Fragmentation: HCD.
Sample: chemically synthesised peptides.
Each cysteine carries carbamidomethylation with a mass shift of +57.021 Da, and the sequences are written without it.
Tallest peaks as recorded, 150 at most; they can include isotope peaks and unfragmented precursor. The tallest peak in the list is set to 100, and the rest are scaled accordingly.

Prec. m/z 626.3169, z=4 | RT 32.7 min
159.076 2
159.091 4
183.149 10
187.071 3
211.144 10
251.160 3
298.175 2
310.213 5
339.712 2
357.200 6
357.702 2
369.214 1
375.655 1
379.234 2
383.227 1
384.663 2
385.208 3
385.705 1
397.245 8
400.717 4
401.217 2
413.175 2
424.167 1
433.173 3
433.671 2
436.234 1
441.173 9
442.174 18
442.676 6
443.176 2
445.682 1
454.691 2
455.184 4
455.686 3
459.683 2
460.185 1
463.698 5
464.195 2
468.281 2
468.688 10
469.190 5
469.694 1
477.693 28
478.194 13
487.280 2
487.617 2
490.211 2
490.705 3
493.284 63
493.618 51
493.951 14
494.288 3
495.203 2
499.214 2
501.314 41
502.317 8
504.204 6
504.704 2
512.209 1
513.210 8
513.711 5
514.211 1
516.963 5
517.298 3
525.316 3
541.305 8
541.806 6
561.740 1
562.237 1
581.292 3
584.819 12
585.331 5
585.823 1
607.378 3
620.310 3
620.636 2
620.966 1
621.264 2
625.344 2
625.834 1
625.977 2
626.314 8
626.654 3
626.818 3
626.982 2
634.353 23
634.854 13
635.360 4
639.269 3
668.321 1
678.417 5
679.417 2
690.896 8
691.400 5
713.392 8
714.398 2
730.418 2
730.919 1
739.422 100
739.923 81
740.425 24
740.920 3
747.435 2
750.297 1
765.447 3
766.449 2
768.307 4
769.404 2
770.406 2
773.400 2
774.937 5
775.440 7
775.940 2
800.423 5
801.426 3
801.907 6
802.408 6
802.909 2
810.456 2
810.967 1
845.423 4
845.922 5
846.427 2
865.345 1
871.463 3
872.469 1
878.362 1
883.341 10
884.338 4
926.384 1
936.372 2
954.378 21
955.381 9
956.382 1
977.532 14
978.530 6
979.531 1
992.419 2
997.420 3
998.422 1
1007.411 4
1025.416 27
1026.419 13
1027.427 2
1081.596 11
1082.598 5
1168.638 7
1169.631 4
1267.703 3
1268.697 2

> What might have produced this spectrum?
SSHEPTEDAAPIVSPLASPDPRTK
P(correct): 99%

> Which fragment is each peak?
159.076 → int. AS
183.149 → int. PI-CO
187.071 → int. DA
211.144 → int. PI
251.160 → y4^2
298.175 → int. SPL
310.213 → int. PIV
357.200 → y6^2
357.702 → y6^2 isotope
369.214 → int. SPLA
375.655 → b7-H2O^2
384.663 → b7^2
397.245 → int. PIVS
400.717 → y7^2
401.217 → y7^2 isotope
413.175 → a4
433.173 → b8-H2O^2
433.671 → b8-H2O^2 isotope
436.234 → y8^2
441.173 → b4
442.174 → b8^2
442.676 → b8^2 isotope
443.176 → int. PTED
468.688 → b9-H2O^2
469.190 → b9-H2O^2 isotope
469.694 → b9-H2O^2 2nd isotope
477.693 → b9^2
478.194 → b9^2 isotope
493.284 → y14^3
493.618 → y14^3 isotope
493.951 → y14^3 2nd isotope
494.288 → y14^3 3rd isotope
501.314 → y4
502.317 → y4 isotope
504.204 → b10-H2O^2
504.704 → b10-H2O^2 isotope
513.210 → b10^2
513.711 → b10^2 isotope
514.211 → int. PTEDA
516.963 → y15^3
517.298 → y15^3 isotope
541.305 → y10^2
541.806 → y10^2 isotope
561.740 → b11^2
562.237 → b11^2 isotope
581.292 → int. PLASPD
584.819 → y11^2
607.378 → int. PIVSPL
621.264 → b6-H2O
626.314 → precursor^4
634.353 → y12^2
634.854 → y12^2 isotope
635.360 → y12^2 2nd isotope
639.269 → b6
690.896 → y13^2
691.400 → y13^2 isotope
713.392 → y6
714.398 → y6 isotope
730.418 → y14-H2O^2
730.919 → y14-H2O^2 isotope
739.422 → y14^2
739.923 → y14^2 isotope
740.425 → y14^2 2nd isotope
750.297 → b7-H2O
768.307 → b7
774.937 → y15^2
775.440 → y15^2 isotope
775.940 → y15^2 2nd isotope
800.423 → y7
801.426 → y7 isotope
810.456 → y16^2
871.463 → y8
872.469 → y8 isotope
883.341 → b8
884.338 → b8 isotope
926.384 → a9
936.372 → b9-H2O
954.378 → b9
955.381 → b9 isotope
956.382 → b9 2nd isotope
997.420 → a10
998.422 → a10 isotope
1007.411 → b10-H2O
1025.416 → b10
1026.419 → b10 isotope
1027.427 → b10 2nd isotope
1081.596 → y10
1082.598 → y10 isotope
1168.638 → y11
1267.703 → y12
1268.697 → y12 isotope

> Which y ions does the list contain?
y4, y6, y7, y8, y10, y11, y12, y13, y14, y15 and y16.

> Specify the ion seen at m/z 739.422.
m/z 739.422 is identified as y14^2, representing the last 14 residues (PIVSPLASPDPRTK), charge 2+.